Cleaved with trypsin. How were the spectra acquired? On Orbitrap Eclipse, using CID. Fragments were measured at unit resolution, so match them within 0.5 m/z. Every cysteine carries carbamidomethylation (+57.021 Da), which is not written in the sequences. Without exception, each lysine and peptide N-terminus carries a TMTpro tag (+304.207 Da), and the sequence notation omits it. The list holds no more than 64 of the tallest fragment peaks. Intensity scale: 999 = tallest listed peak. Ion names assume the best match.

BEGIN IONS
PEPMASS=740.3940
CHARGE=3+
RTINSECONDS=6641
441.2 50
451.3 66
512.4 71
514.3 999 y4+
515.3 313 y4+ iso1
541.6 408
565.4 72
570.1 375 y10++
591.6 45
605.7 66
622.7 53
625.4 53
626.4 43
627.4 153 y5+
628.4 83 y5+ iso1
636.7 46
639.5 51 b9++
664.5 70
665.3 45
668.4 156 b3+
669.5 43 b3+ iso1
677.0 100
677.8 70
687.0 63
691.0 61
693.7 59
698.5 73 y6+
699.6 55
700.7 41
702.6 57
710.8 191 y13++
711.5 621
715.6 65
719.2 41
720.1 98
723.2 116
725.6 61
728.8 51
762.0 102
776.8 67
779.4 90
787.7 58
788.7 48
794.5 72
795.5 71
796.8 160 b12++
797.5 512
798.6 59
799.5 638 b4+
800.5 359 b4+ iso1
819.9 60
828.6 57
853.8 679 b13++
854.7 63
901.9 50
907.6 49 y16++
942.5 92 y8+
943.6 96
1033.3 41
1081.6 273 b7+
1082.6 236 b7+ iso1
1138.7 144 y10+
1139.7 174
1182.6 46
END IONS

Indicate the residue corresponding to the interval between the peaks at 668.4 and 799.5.
The distance between the peaks is 131.1, which fits the residue mass of methionine (M), 131.0.

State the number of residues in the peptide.
Peptide length = 17 residues.

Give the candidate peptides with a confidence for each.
{"TYVMPNAPVDEAIPLER": 0.99}

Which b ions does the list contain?
b3, b4, b7, b9, b12 and b13.

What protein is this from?
Endonuclease G, mitochondrial (ENDOG, Q14249), residues 246 to 262.

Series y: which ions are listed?
y4, y5, y6, y8, y10, y13 and y16.